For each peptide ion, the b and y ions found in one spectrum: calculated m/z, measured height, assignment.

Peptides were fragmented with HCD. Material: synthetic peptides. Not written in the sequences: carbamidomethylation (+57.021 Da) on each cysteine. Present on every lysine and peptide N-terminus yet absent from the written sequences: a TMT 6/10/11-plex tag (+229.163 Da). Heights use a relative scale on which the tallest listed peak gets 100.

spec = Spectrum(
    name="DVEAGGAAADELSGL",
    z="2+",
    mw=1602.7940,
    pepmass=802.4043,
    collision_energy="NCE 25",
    peaks={
    132.1019: (12, "y1"),
    189.1234: (8, "y2"),
    276.1554: (35, "y3"),
    345.1971: (7, "b1"),
    389.2395: (18, "y4"),
    444.2656: (10, "b2"),
    518.2820: (5, "y5"),
    573.3082: (30, "b3"),
    644.3453: (23, "b4"),
    701.3668: (15, "b5"),
    758.3882: (27, "b6"),
    775.3832: (5, "y8"),
    829.4253: (100, "b7"),
    900.4624: (98, "b8"),
    971.4995: (90, "b9"),
    1086.5265: (38, "b10"),
    1215.5691: (80, "b11"),
    1328.6532: (25, "b12")
}
)

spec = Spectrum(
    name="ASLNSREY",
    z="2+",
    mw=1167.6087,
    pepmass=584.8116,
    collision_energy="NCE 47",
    peaks={
    182.0812: (29, "y1"),
    301.2073: (43, "b1"),
    388.2393: (100, "b2"),
    391.1956: (7, "y6²⁺"),
    429.7534: (10, "b6²⁺"),
    467.2249: (7, "y3"),
    501.3234: (70, "b3"),
    554.2569: (11, "y4"),
    615.3663: (65, "b4"),
    668.2998: (10, "y5"),
    702.3984: (36, "b5"),
    781.3839: (10, "y6"),
    868.4159: (11, "y7")
}
)

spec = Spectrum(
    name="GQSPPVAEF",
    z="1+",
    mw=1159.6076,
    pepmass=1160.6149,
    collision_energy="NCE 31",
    peaks={
    287.1917: (10, "b1"),
    415.2502: (44, "b2"),
    502.2823: (95, "b3"),
    562.2871: (13, "y5"),
    599.3350: (10, "b4"),
    659.3399: (100, "y6"),
    696.3878: (5, "b5"),
    795.4562: (49, "b6"),
    866.4933: (37, "b7"),
    995.5359: (31, "b8")
}
)

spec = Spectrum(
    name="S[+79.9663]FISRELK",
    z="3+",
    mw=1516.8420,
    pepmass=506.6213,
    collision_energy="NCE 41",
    peaks={
    245.1835: (1, "y2²⁺"),
    376.2757: (100, "y1"),
    387.7554: (11, "y4²⁺"),
    397.1686: (18, "b1"),
    431.2714: (26, "y5²⁺"),
    450.7307: (4, "b5²⁺"),
    487.8134: (22, "y6²⁺"),
    489.3598: (61, "y2"),
    515.2520: (2, "b6²⁺"),
    544.2370: (3, "b2"),
    561.3477: (22, "y7²⁺"),
    571.7941: (2, "b7²⁺"),
    618.4024: (50, "y3"),
    657.3210: (8, "b3")
}
)

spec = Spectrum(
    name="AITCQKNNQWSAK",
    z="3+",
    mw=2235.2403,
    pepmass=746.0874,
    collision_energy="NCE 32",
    peaks={
    301.2073: (75, "b1"),
    376.2757: (88, "y1"),
    414.2914: (62, "b2"),
    447.3128: (50, "y2"),
    515.3391: (25, "b3"),
    534.3448: (88, "y3"),
    580.8467: (25, "b6²⁺"),
    637.8682: (50, "b7²⁺"),
    694.8896: (88, "b8²⁺"),
    717.4169: (25, "y8²⁺"),
    720.4242: (100, "y4"),
    758.9189: (100, "b9²⁺"),
    803.4283: (12, "b5"),
    848.4828: (25, "y5"),
    851.9586: (62, "b10²⁺"),
    861.4615: (50, "y10²⁺"),
    895.4746: (38, "b11²⁺"),
    911.9854: (100, "y11²⁺"),
    930.9932: (25, "b12²⁺"),
    962.5257: (38, "y6"),
    968.5274: (75, "y12²⁺"),
    1076.5686: (38, "y7")
}
)

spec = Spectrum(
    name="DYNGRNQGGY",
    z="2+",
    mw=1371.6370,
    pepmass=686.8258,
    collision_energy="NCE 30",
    peaks={
    182.0812: (20, "y1"),
    239.1026: (15, "y2"),
    296.1241: (11, "y3"),
    345.1971: (100, "b1"),
    418.2166: (26, "b5²⁺"),
    424.1827: (8, "y4"),
    475.2381: (37, "b6²⁺"),
    508.2605: (13, "b2"),
    538.2256: (8, "y5"),
    539.2674: (28, "b7²⁺"),
    567.7781: (20, "b8²⁺"),
    596.2888: (42, "b9²⁺"),
    622.3034: (27, "b3"),
    679.3249: (16, "b4"),
    694.3267: (11, "y6"),
    835.4260: (8, "b5"),
    865.3911: (15, "y8"),
    1028.4545: (71, "y9")
}
)

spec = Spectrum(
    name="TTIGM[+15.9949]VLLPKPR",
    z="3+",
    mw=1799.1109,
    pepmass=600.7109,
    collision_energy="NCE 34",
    peaks={
    175.1190: (10, "y1"),
    272.1717: (12, "y2"),
    331.2179: (14, "b1"),
    363.7448: (47, "y4²⁺"),
    420.2869: (16, "y5²⁺"),
    432.2656: (11, "b2"),
    476.8289: (10, "y6²⁺"),
    526.3631: (13, "y7²⁺"),
    545.3496: (14, "b3"),
    602.3711: (32, "b4"),
    628.3915: (6, "y9²⁺"),
    684.9335: (5, "y10²⁺"),
    726.4824: (100, "y4"),
    735.4574: (8, "y11²⁺"),
    749.4065: (33, "b5"),
    764.9805: (6, "b10²⁺"),
    839.5665: (27, "y5"),
    848.4749: (27, "b6"),
    952.6505: (10, "y6"),
    961.5590: (7, "b7"),
    1074.6431: (5, "b8")
}
)

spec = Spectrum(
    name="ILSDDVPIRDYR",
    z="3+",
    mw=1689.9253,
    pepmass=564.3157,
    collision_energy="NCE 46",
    peaks={
    175.1190: (35, "y1"),
    338.1823: (100, "y2"),
    343.2543: (30, "b1"),
    410.2272: (5, "y6²⁺"),
    453.2092: (6, "y3"),
    456.3383: (14, "b2"),
    459.7614: (9, "y7²⁺"),
    517.2749: (1, "y8²⁺"),
    543.3704: (6, "b3"),
    619.8690: (1, "b9²⁺"),
    658.3973: (20, "b4"),
    677.3824: (1, "b10²⁺"),
    722.3944: (1, "y5"),
    773.4243: (38, "b5"),
    819.4471: (2, "y6"),
    872.4927: (3, "b6")
}
)

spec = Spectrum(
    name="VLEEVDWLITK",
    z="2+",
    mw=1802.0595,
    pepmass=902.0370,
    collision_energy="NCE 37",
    peaks={
    329.2386: (64, "b1"),
    376.2757: (43, "y1"),
    442.3227: (36, "b2"),
    477.3234: (54, "y2"),
    571.3653: (34, "b3"),
    590.4075: (43, "y3"),
    700.4079: (51, "b4"),
    703.4915: (20, "y4"),
    799.4763: (19, "b5"),
    889.5709: (45, "y5"),
    914.5032: (100, "b6"),
    1004.5978: (22, "y6"),
    1100.5825: (33, "b7"),
    1103.6663: (9, "y7"),
    1213.6666: (32, "b8"),
    1232.7089: (9, "y8"),
    1326.7506: (15, "b9"),
    1361.7513: (11, "y9"),
    1427.7983: (5, "b10"),
    1474.8354: (16, "y10")
}
)

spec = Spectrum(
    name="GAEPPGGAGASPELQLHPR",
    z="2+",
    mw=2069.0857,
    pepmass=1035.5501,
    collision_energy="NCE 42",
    peaks={
    175.1190: (19, "y1"),
    272.1717: (44, "y2"),
    287.1917: (60, "b1"),
    358.2288: (92, "b2"),
    409.2306: (17, "y3"),
    487.2714: (100, "b3"),
    522.3147: (10, "y4"),
    584.3242: (21, "b4"),
    650.3733: (8, "y5"),
    738.3984: (6, "b6"),
    763.4573: (24, "y6"),
    792.4181: (5, "y16²⁺"),
    795.4199: (5, "b7"),
    866.4570: (6, "b8"),
    923.4784: (5, "b9"),
    989.5527: (20, "y8"),
    994.5155: (5, "b10"),
    1076.5847: (10, "y9"),
    1081.5476: (7, "b11"),
    1147.6218: (8, "y10"),
    1204.6433: (7, "y11"),
    1275.6804: (3, "y12"),
    1389.7234: (7, "y14"),
    1486.7761: (9, "y15"),
    1583.8289: (12, "y16")
}
)

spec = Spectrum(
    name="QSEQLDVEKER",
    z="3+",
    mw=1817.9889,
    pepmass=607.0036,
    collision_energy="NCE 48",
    peaks={
    175.1190: (100, "y1"),
    304.1616: (10, "y2"),
    358.2288: (85, "b1"),
    445.2608: (65, "b2"),
    574.3034: (70, "b3"),
    661.4194: (4, "y3"),
    702.3620: (31, "b4"),
    790.4620: (2, "y4"),
    815.4460: (4, "b5"),
    889.5305: (8, "y5"),
    930.4730: (17, "b6"),
    1004.5574: (3, "y6"),
    1158.5840: (1, "b8")
}
)

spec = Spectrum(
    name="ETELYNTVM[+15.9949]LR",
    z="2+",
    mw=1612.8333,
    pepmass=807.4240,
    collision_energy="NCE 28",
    peaks={
    175.1190: (33, "y1"),
    359.2128: (100, "b1"),
    589.3031: (67, "b3"),
    702.3871: (67, "b4"),
    865.4504: (67, "b5"),
    979.4934: (33, "b6"),
    1255.6351: (33, "y10")
}
)

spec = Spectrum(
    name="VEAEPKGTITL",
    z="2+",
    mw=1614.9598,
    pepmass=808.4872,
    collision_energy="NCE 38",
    peaks={
    132.1019: (1, "y1"),
    233.1496: (10, "y2"),
    329.2386: (82, "b1"),
    431.2840: (2, "y6²⁺"),
    458.2812: (78, "b2"),
    529.3184: (40, "b3"),
    556.8394: (35, "b6²⁺"),
    585.3502: (26, "b7²⁺"),
    635.8740: (94, "b8²⁺"),
    658.3609: (100, "b4"),
    692.4160: (54, "b9²⁺"),
    742.9399: (32, "b10²⁺"),
    755.4137: (3, "b5"),
    861.5607: (4, "y6"),
    958.6135: (66, "y7"),
    1087.6560: (7, "y8"),
    1158.6931: (11, "y9"),
    1169.6930: (1, "b7"),
    1270.7407: (2, "b8"),
    1287.7357: (13, "y10")
}
)